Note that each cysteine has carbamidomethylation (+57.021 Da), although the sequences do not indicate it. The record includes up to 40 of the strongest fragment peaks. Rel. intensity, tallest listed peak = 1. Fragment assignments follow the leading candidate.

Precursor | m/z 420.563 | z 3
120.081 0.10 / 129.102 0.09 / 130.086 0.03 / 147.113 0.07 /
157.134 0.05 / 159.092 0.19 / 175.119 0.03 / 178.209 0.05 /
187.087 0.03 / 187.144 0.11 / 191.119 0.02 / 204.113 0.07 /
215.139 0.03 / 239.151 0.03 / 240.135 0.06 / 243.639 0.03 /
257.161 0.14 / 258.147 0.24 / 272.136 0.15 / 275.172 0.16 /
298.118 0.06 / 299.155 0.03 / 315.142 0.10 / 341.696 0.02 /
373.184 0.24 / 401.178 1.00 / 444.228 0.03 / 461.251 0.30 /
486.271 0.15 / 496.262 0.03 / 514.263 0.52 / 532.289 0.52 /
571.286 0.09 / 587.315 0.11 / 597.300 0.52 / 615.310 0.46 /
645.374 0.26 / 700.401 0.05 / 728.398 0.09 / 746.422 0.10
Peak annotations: 147.113 -> y1 +K, 275.172 -> y2 +Q, 461.251 -> y3 +W, 532.289 -> y4 +A, 645.374 -> y5 +L, 746.422 -> y6 +T, 272.136 -> b2 +RD, 401.178 -> b3 +E, 514.263 -> b4 +I, 615.310 -> b5 +T, 728.398 -> b6 +L, 129.102 -> y1-H2O, 130.086 -> y1-NH3, 257.161 -> y2-H2O, 258.147 -> y2-NH3, 444.228 -> y3-NH3, 597.300 -> b5-H2O, 299.155 -> b5-H2O²⁺, 373.184 -> a3, 486.271 -> a4, 587.315 -> a5, 700.401 -> a6, 187.144 -> internal-IT-CO, 215.139 -> internal-IT, 159.092 -> immonium W
Peptide call: RDEITLAWQK
Estimated probability: 0.99
Calculated mass: 1258.6670 Da
Matched intensity: 88%
Cleavages seen: 8 of 9
Measured neutral mass: 1258.667 Da

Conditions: The study's record names Spodoptera frugiperda and Trichoplusia ni. Recorded for this sample: strain: High Five; material: cells; extract: tryptic peptides, high pH reversed-phase prefractionated; method: MaxQuant Andromeda peak list, HCD FTMS. Proteins were proteolysed with trypsin. These are deconvoluted peaks, so an ion of higher charge, the precursor included, can appear at its 1+ m/z.